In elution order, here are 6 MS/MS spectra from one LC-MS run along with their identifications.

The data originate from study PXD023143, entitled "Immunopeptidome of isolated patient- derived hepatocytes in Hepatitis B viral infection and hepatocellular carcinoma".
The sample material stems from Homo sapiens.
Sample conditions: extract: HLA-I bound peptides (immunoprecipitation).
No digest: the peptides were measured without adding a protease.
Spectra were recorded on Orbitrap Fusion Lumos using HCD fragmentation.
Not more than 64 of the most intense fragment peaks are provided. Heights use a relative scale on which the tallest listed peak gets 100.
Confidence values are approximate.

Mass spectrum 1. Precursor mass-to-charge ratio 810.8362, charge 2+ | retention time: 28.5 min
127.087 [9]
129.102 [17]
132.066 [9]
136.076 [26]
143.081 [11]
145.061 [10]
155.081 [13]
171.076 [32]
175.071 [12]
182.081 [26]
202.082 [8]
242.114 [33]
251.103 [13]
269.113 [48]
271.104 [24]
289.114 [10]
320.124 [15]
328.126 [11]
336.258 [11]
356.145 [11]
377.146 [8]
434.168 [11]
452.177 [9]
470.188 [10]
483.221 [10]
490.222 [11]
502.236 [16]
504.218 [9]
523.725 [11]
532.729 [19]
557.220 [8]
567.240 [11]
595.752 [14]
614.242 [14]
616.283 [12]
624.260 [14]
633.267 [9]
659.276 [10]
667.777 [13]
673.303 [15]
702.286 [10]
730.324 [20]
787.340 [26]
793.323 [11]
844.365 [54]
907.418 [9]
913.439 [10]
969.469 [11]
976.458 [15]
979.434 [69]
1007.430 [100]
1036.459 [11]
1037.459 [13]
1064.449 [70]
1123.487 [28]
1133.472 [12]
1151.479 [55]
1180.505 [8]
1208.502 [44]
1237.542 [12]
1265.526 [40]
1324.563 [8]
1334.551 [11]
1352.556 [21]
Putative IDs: {"SGGGSRGGGGGGYGSGGSSY": 0.99}
Fragment matches:
127.087 [9] <unknown>
129.102 [17] <unknown>
132.066 [9] <unknown>
136.076 [26] <immonium Y>
143.081 [11] <unknown>
145.061 [10] <b2>
155.081 [13] <unknown>
171.076 [32] <unknown>
175.071 [12] <internal SS>
182.081 [26] <y1>
202.082 [8] <b3>
242.114 [33] <unknown>
251.103 [13] <y2-H2O>
269.113 [48] <y2>
271.104 [24] <unknown>
289.114 [10] <internal SGGS>
320.124 [15] <unknown>
328.126 [11] <b5-H2O>
336.258 [11] <unknown>
356.145 [11] <y3>
377.146 [8] <unknown>
434.168 [11] <unknown>
452.177 [9] <y5-H2O>
470.188 [10] <y5>
483.221 [10] <unknown>
490.222 [11] <unknown>
502.236 [16] <b6>
504.218 [9] <b13++>
523.725 [11] <b14-H2O++>
532.729 [19] <b14++>
557.220 [8] <y6>
567.240 [11] <b15-H2O++>
595.752 [14] <b16-H2O++>
614.242 [14] <y7>
616.283 [12] <b8>
624.260 [14] <b17-H2O++>
633.267 [9] <b17++>
659.276 [10] <unknown>
667.777 [13] <b18-H2O++>
673.303 [15] <b9>
702.286 [10] <unknown>
730.324 [20] <b10>
787.340 [26] <b11>
793.323 [11] <unknown>
844.365 [54] <b12>
907.418 [9] <unknown>
913.439 [10] <unknown>
969.469 [11] <unknown>
976.458 [15] <unknown>
979.434 [69] <a13>
1007.430 [100] <b13>
1036.459 [11] <a14>
1037.459 [13] <a14 iso1>
1064.449 [70] <b14>
1123.487 [28] <a15>
1133.472 [12] <b15-H2O>
1151.479 [55] <b15>
1180.505 [8] <a16>
1208.502 [44] <b16>
1237.542 [12] <unknown>
1265.526 [40] <b17>
1324.563 [8] <a18>
1334.551 [11] <b18-H2O>
1352.556 [21] <b18>

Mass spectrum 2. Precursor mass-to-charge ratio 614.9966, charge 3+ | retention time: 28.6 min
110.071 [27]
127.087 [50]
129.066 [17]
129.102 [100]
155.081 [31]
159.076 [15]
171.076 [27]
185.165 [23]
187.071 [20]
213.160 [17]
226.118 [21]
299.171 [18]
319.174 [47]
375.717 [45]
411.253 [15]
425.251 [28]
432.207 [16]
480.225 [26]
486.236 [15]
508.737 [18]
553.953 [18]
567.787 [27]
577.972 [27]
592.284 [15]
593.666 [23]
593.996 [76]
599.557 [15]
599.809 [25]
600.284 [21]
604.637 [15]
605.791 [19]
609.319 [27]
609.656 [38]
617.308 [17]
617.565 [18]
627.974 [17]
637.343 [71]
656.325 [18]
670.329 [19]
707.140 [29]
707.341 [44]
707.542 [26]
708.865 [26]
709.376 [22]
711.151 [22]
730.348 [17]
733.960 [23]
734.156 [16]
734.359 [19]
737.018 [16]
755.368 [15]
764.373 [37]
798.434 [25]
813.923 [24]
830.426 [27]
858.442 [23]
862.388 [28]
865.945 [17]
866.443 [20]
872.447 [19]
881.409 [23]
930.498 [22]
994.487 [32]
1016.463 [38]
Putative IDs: {"KAQTAHIVLEDGTKM(ox)KG": 0.90}
Fragment matches:
110.071 [27] <immonium H>
127.087 [50] <unknown>
129.066 [17] <unknown>
129.102 [100] <unknown>
155.081 [31] <unknown>
159.076 [15] <unknown>
171.076 [27] <unknown>
185.165 [23] <unknown>
187.071 [20] <unknown>
213.160 [17] <unknown>
226.118 [21] <unknown>
299.171 [18] <unknown>
319.174 [47] <b6++>
375.717 [45] <b7++>
411.253 [15] <unknown>
425.251 [28] <b8++>
432.207 [16] <unknown>
480.225 [26] <unknown>
486.236 [15] <unknown>
508.737 [18] <unknown>
553.953 [18] <unknown>
567.787 [27] <unknown>
577.972 [27] <unknown>
592.284 [15] <unknown>
593.666 [23] <precursor-CH4SO+++>
593.996 [76] <unknown>
599.557 [15] <unknown>
599.809 [25] <unknown>
600.284 [21] <unknown>
604.637 [15] <unknown>
605.791 [19] <unknown>
609.319 [27] <precursor-NH3+++>
609.656 [38] <precursor-NH3+++ iso1>
617.308 [17] <unknown>
617.565 [18] <unknown>
627.974 [17] <unknown>
637.343 [71] <b6>
656.325 [18] <unknown>
670.329 [19] <unknown>
707.140 [29] <unknown>
707.341 [44] <unknown>
707.542 [26] <unknown>
708.865 [26] <unknown>
709.376 [22] <unknown>
711.151 [22] <unknown>
730.348 [17] <unknown>
733.960 [23] <unknown>
734.156 [16] <unknown>
734.359 [19] <unknown>
737.018 [16] <unknown>
755.368 [15] <unknown>
764.373 [37] <unknown>
798.434 [25] <unknown>
813.923 [24] <unknown>
830.426 [27] <unknown>
858.442 [23] <unknown>
862.388 [28] <unknown>
865.945 [17] <unknown>
866.443 [20] <unknown>
872.447 [19] <unknown>
881.409 [23] <y8>
930.498 [22] <unknown>
994.487 [32] <y9>
1016.463 [38] <unknown>

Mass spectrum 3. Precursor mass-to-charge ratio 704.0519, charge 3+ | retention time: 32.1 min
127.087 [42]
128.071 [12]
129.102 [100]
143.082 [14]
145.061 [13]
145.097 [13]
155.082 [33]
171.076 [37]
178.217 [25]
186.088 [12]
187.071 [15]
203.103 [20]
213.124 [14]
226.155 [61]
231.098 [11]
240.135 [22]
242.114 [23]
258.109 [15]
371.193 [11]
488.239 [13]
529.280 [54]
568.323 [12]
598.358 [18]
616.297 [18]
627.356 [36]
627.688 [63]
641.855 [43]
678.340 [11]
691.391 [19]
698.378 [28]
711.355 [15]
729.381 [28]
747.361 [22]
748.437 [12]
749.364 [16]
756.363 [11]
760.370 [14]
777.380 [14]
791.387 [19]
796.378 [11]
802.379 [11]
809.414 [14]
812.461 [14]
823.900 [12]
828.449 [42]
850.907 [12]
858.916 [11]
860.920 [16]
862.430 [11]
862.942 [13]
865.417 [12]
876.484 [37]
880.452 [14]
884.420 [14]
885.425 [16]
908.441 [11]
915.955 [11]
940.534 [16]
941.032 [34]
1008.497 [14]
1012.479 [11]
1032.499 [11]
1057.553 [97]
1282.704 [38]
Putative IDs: {"TEKEQIVPKPEEEVAQKK": 0.90}
Fragment matches:
127.087 [42] <unknown>
128.071 [12] <unknown>
129.102 [100] <y1-H2O>
143.082 [14] <unknown>
145.061 [13] <unknown>
145.097 [13] <unknown>
155.082 [33] <unknown>
171.076 [37] <unknown>
178.217 [25] <unknown>
186.088 [12] <unknown>
187.071 [15] <unknown>
203.103 [20] <a2>
213.124 [14] <unknown>
226.155 [61] <unknown>
231.098 [11] <b2>
240.135 [22] <unknown>
242.114 [23] <unknown>
258.109 [15] <unknown>
371.193 [11] <internal EQI>
488.239 [13] <b4>
529.280 [54] <y9++>
568.323 [12] <unknown>
598.358 [18] <unknown>
616.297 [18] <b5>
627.356 [36] <y16+++>
627.688 [63] <y16+++ iso1>
641.855 [43] <y11++>
678.340 [11] <unknown>
691.391 [19] <y12++>
698.378 [28] <precursor-NH3+++>
711.355 [15] <unknown>
729.381 [28] <b6>
747.361 [22] <unknown>
748.437 [12] <unknown>
749.364 [16] <unknown>
756.363 [11] <unknown>
760.370 [14] <unknown>
777.380 [14] <unknown>
791.387 [19] <unknown>
796.378 [11] <unknown>
802.379 [11] <unknown>
809.414 [14] <unknown>
812.461 [14] <unknown>
823.900 [12] <unknown>
828.449 [42] <b7>
850.907 [12] <unknown>
858.916 [11] <unknown>
860.920 [16] <unknown>
862.430 [11] <unknown>
862.942 [13] <unknown>
865.417 [12] <unknown>
876.484 [37] <y15++>
880.452 [14] <unknown>
884.420 [14] <unknown>
885.425 [16] <unknown>
908.441 [11] <unknown>
915.955 [11] <unknown>
940.534 [16] <y16++>
941.032 [34] <y16++ iso1>
1008.497 [14] <unknown>
1012.479 [11] <unknown>
1032.499 [11] <unknown>
1057.553 [97] <y9>
1282.704 [38] <y11>

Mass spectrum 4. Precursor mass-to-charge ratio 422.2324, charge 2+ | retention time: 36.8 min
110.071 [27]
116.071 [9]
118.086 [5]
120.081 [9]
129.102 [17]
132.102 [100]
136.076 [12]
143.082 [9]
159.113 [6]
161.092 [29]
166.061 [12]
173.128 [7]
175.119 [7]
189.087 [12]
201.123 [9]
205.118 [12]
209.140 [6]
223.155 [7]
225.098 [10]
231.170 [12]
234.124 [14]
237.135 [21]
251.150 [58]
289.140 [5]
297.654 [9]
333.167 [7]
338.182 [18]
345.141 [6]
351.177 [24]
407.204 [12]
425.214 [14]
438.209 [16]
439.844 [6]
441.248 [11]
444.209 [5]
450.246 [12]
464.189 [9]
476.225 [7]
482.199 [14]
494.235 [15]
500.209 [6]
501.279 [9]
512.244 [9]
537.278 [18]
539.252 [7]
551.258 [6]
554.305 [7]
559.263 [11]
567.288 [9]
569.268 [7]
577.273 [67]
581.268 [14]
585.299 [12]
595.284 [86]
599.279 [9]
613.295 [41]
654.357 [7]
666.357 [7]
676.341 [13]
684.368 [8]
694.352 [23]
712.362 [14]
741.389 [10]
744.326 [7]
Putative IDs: {"IHSSSTVL": 0.95}
Fragment matches:
110.071 [27] <immonium H>
116.071 [9] <unknown>
118.086 [5] <unknown>
120.081 [9] <unknown>
129.102 [17] <unknown>
132.102 [100] <y1>
136.076 [12] <unknown>
143.082 [9] <unknown>
159.113 [6] <unknown>
161.092 [29] <internal ST-CO>
166.061 [12] <unknown>
173.128 [7] <internal TV-CO>
175.119 [7] <unknown>
189.087 [12] <internal ST>
201.123 [9] <internal TV>
205.118 [12] <unknown>
209.140 [6] <unknown>
223.155 [7] <a2>
225.098 [10] <internal HS>
231.170 [12] <y2>
234.124 [14] <unknown>
237.135 [21] <unknown>
251.150 [58] <b2>
289.140 [5] <unknown>
297.654 [9] <unknown>
333.167 [7] <unknown>
338.182 [18] <b3>
345.141 [6] <unknown>
351.177 [24] <unknown>
407.204 [12] <b4-H2O>
425.214 [14] <b4>
438.209 [16] <unknown>
439.844 [6] <unknown>
441.248 [11] <unknown>
444.209 [5] <unknown>
450.246 [12] <unknown>
464.189 [9] <unknown>
476.225 [7] <unknown>
482.199 [14] <unknown>
494.235 [15] <b5-H2O>
500.209 [6] <unknown>
501.279 [9] <unknown>
512.244 [9] <b5>
537.278 [18] <unknown>
539.252 [7] <unknown>
551.258 [6] <unknown>
554.305 [7] <unknown>
559.263 [11] <unknown>
567.288 [9] <unknown>
569.268 [7] <unknown>
577.273 [67] <unknown>
581.268 [14] <unknown>
585.299 [12] <a6>
595.284 [86] <b6-H2O>
599.279 [9] <unknown>
613.295 [41] <b6>
654.357 [7] <unknown>
666.357 [7] <unknown>
676.341 [13] <unknown>
684.368 [8] <a7>
694.352 [23] <b7-H2O>
712.362 [14] <b7>
741.389 [10] <unknown>
744.326 [7] <unknown>

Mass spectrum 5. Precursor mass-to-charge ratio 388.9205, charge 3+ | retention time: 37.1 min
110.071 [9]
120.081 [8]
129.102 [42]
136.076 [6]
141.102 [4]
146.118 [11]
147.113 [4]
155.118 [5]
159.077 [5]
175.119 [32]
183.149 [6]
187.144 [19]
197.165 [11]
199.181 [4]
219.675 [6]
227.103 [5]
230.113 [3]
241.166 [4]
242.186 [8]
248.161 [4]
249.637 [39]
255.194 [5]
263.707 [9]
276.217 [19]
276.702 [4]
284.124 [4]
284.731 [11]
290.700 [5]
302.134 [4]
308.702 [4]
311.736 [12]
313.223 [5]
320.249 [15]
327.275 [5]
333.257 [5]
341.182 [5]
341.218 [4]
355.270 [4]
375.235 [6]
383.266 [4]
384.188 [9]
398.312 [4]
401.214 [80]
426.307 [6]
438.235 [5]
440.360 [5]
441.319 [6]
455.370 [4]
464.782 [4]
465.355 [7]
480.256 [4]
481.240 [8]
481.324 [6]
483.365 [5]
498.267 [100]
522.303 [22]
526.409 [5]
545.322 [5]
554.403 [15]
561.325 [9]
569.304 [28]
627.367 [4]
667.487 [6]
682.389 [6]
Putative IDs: {"KIKIIAPPER": 0.99}
Fragment matches:
110.071 [9] <unknown>
120.081 [8] <unknown>
129.102 [42] <unknown>
136.076 [6] <unknown>
141.102 [4] <unknown>
146.118 [11] <unknown>
147.113 [4] <unknown>
155.118 [5] <unknown>
159.077 [5] <unknown>
175.119 [32] <y1>
183.149 [6] <unknown>
187.144 [19] <unknown>
197.165 [11] <unknown>
199.181 [4] <unknown>
219.675 [6] <unknown>
227.103 [5] <internal PE>
230.113 [3] <unknown>
241.166 [4] <unknown>
242.186 [8] <b2>
248.161 [4] <unknown>
249.637 [39] <y4++>
255.194 [5] <unknown>
263.707 [9] <unknown>
276.217 [19] <unknown>
276.702 [4] <unknown>
284.124 [4] <unknown>
284.731 [11] <unknown>
290.700 [5] <unknown>
302.134 [4] <unknown>
308.702 [4] <unknown>
311.736 [12] <unknown>
313.223 [5] <unknown>
320.249 [15] <unknown>
327.275 [5] <unknown>
333.257 [5] <unknown>
341.182 [5] <unknown>
341.218 [4] <unknown>
355.270 [4] <internal IKI>
375.235 [6] <unknown>
383.266 [4] <unknown>
384.188 [9] <y3-NH3>
398.312 [4] <unknown>
401.214 [80] <y3>
426.307 [6] <internal KIIA>
438.235 [5] <unknown>
440.360 [5] <unknown>
441.319 [6] <unknown>
455.370 [4] <a4>
464.782 [4] <unknown>
465.355 [7] <b4-H2O>
480.256 [4] <y4-H2O>
481.240 [8] <y4-NH3>
481.324 [6] <unknown>
483.365 [5] <b4>
498.267 [100] <y4>
522.303 [22] <unknown>
526.409 [5] <unknown>
545.322 [5] <unknown>
554.403 [15] <unknown>
561.325 [9] <unknown>
569.304 [28] <y5>
627.367 [4] <unknown>
667.487 [6] <b6>
682.389 [6] <y6>

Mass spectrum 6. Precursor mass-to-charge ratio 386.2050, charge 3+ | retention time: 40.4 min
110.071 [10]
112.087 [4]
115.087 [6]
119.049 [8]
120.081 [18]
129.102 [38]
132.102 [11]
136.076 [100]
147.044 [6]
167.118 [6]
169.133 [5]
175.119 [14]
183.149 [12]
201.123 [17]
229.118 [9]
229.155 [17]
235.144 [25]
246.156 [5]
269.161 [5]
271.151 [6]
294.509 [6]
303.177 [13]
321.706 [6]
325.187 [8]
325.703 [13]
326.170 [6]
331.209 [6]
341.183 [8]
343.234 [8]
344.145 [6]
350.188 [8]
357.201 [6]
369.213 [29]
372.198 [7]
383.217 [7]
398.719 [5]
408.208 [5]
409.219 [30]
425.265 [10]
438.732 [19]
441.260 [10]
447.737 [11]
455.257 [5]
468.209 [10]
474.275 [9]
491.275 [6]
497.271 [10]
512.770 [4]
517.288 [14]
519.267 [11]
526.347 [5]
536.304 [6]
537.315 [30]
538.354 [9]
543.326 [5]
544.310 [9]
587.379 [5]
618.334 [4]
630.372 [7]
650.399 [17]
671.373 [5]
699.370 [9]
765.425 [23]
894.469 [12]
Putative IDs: {"YVEDLKARY": 0.99}
Fragment matches:
110.071 [10] <unknown>
112.087 [4] <immonium R-NH3>
115.087 [6] <unknown>
119.049 [8] <unknown>
120.081 [18] <unknown>
129.102 [38] <unknown>
132.102 [11] <unknown>
136.076 [100] <immonium Y>
147.044 [6] <unknown>
167.118 [6] <unknown>
169.133 [5] <unknown>
175.119 [14] <unknown>
183.149 [12] <unknown>
201.123 [17] <unknown>
229.118 [9] <unknown>
229.155 [17] <unknown>
235.144 [25] <a2>
246.156 [5] <unknown>
269.161 [5] <y4++>
271.151 [6] <unknown>
294.509 [6] <unknown>
303.177 [13] <unknown>
321.706 [6] <unknown>
325.187 [8] <unknown>
325.703 [13] <y5++>
326.170 [6] <unknown>
331.209 [6] <unknown>
341.183 [8] <unknown>
343.234 [8] <unknown>
344.145 [6] <internal VED>
350.188 [8] <unknown>
357.201 [6] <unknown>
369.213 [29] <unknown>
372.198 [7] <unknown>
383.217 [7] <y6++>
398.719 [5] <unknown>
408.208 [5] <unknown>
409.219 [30] <y3>
425.265 [10] <unknown>
438.732 [19] <y7-H2O++>
441.260 [10] <unknown>
447.737 [11] <y7++>
455.257 [5] <unknown>
468.209 [10] <unknown>
474.275 [9] <unknown>
491.275 [6] <unknown>
497.271 [10] <y8++>
512.770 [4] <unknown>
517.288 [14] <unknown>
519.267 [11] <unknown>
526.347 [5] <unknown>
536.304 [6] <unknown>
537.315 [30] <y4>
538.354 [9] <unknown>
543.326 [5] <unknown>
544.310 [9] <unknown>
587.379 [5] <unknown>
618.334 [4] <unknown>
630.372 [7] <unknown>
650.399 [17] <y5>
671.373 [5] <unknown>
699.370 [9] <unknown>
765.425 [23] <y6>
894.469 [12] <y7>